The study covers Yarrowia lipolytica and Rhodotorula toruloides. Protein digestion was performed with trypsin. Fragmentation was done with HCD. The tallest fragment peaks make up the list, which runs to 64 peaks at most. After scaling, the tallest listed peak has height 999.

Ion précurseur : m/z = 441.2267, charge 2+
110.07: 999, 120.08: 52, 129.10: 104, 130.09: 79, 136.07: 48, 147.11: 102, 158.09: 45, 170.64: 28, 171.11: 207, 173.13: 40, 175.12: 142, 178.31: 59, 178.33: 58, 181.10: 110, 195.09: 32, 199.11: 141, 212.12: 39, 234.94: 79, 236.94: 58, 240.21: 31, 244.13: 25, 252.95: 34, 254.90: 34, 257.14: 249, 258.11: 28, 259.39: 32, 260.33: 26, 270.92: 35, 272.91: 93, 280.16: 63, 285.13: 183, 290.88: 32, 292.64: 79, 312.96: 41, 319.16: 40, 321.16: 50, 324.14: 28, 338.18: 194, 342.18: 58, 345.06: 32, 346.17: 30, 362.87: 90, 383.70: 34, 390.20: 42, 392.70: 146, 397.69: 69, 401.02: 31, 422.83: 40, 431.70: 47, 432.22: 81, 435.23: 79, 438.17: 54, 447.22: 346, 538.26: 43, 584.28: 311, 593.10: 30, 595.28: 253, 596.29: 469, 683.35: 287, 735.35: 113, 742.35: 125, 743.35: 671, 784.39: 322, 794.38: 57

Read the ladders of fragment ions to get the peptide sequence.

The 2+ precursor ion, m/z 441.2267, has neutral mass 880.439 Da.

y ladder from the C-terminus, baseline water + proton = 19.018:
y1 147.11: +128.09 = K
y3 319.16: +172.05 = a gap, perhaps D + G
y4 390.20: +71.04 = A
y5 447.22: +57.02 = G
y6 584.28: +137.06 = H
y7 683.35: +99.07 = V
y8 784.39: +101.04 = T
MH+ - last y ion: 97.06 = P

b series, reading in from the N-terminus, initial value a proton (1.007):
b2 199.11: +198.10 = a gap, perhaps P + T
b4 435.23: +236.12 = a gap, perhaps H + V
b? 735.35: +300.12 = a gap, perhaps H + Y, or N + W
Last b -> MH+ - H2O (whole peptide): 128.09 = K

Partial sequence: PTVHGA[172.05 Da]K.

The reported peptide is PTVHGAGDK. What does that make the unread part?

Gap 172.05 -> GD (172.048)
The peptide's calculated mass is 880.440 Da.

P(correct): 0.99
Assigned peaks:
m/z 147.11: y1 +K
m/z 319.16: y3 +GD
m/z 390.20: y4 +A
m/z 447.22: y5 +G
m/z 584.28: y6 +H
m/z 292.64: y6^2+
m/z 683.35: y7 +V
m/z 342.18: y7^2+
m/z 784.39: y8 +T
m/z 392.70: y8^2+
m/z 199.11: b2 +PT
m/z 435.23: b4 +VH
m/z 735.35: b8
m/z 129.10: y1-H2O
m/z 130.09: y1-NH3
m/z 244.13: y2-H2O
m/z 181.10: b2-H2O
m/z 280.16: b3-H2O
m/z 171.11: a2
m/z 195.09: int HG
m/z 338.18: int TVH
m/z 110.07: immonium H